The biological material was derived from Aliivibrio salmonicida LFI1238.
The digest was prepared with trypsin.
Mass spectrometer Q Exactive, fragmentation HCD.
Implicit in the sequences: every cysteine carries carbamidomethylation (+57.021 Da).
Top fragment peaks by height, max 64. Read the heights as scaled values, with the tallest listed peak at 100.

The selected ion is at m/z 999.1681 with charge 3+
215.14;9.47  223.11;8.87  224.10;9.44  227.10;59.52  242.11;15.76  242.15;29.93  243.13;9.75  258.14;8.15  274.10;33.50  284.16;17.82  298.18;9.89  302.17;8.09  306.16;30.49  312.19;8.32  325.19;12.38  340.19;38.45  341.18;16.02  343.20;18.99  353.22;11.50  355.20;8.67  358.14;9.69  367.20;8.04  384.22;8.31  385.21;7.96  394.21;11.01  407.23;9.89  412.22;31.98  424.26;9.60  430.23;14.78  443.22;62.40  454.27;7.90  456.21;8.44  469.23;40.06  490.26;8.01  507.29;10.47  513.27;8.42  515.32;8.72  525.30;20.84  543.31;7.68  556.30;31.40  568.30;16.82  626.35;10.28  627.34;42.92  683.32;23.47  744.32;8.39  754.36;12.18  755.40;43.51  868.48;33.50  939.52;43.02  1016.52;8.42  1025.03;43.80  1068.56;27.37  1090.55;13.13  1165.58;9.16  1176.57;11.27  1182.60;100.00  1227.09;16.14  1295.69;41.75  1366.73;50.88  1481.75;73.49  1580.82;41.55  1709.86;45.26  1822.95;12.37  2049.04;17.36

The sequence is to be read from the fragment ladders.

Precursor m/z 999.1681, charge 3+, neutral mass 2994.482 Da.

Series: y; read from: C-terminus; start: water plus a proton (19.018):
y2 306.16: +287.14 = possibly M + R, or T + W
y3 443.22: +137.06 = H
y4 556.30: +113.08 = L/I
y5 627.34: +71.04 = A
y6 755.40: +128.06 = Q
y7 868.48: +113.08 = L/I
y8 939.52: +71.04 = A
y9 1068.56: +129.04 = E
y10 1182.60: +114.04 = N
y11 1295.69: +113.09 = L/I
y12 1366.73: +71.04 = A
y13 1481.75: +115.02 = D
y14 1580.82: +99.07 = V
y15 1709.86: +129.04 = E
y16 1822.95: +113.09 = L/I
y18 2049.04: +226.09 = possibly E + P
Gap from the last y ion to MH+: 946.45 = a gap that this step does not resolve

b series, reading in from the N-terminus, initial value a proton (1.007):
b? 242.15: +241.14 = possibly L/I + Q
b? 343.20: +101.05 = T
b? 430.23: +87.03 = S
b? 543.31: +113.08 = L/I

Across the two ladders, b 543.31 to the complement of y 2049.04: 404.15 = a gap that this step does not resolve

So far the sequence reads (241.14 Da)TSL(404.15 Da)(226.09 Da)LEVDALNEALQALH(287.14 Da), with masses in place of the unread parts. Mass does not tell L from I, so L stands for either.

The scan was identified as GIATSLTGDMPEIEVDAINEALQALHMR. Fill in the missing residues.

Gap 241.14 -> GIA (241.143)
Gap 404.15 -> TGDM (404.137)
Gap 226.09 -> PE (226.095)
Gap 287.14 -> MR (287.142)
The peptide's calculated mass is 2994.479 Da.

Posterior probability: 99%
Fragment annotation:
1182.60: y10
1481.75: y13
443.22: y3
227.10: internal-PE
1366.73: y12
1709.86: y15
1025.03: y18++
755.40: y6
939.52: y8
627.34: y5
1295.69: y11
1580.82: y14
469.23: internal-PEIE
340.19: internal-PEI
274.10: internal-TGD
868.48: y7
412.22: b5-H2O
556.30: y4
306.16: y2
242.15: b3
1068.56: y9
683.32: internal-PEIEVD
525.30: b6-H2O
343.20: b4
284.16: internal-TSL-H2O
2049.04: y18
568.30: internal-PEIEV
1227.09: y22++
430.23: b5
1090.55: y19++
325.19: b4-H2O
1822.95: y16
1176.57: y21++
626.35: b7-H2O
243.13: internal-EI
358.14: internal-MPE
215.14: internal-LT
1165.58: y10-NH3
515.32: a6
1016.52: y18-NH3++
384.22: internal-ALQA
302.17: internal-TSL
543.31: b6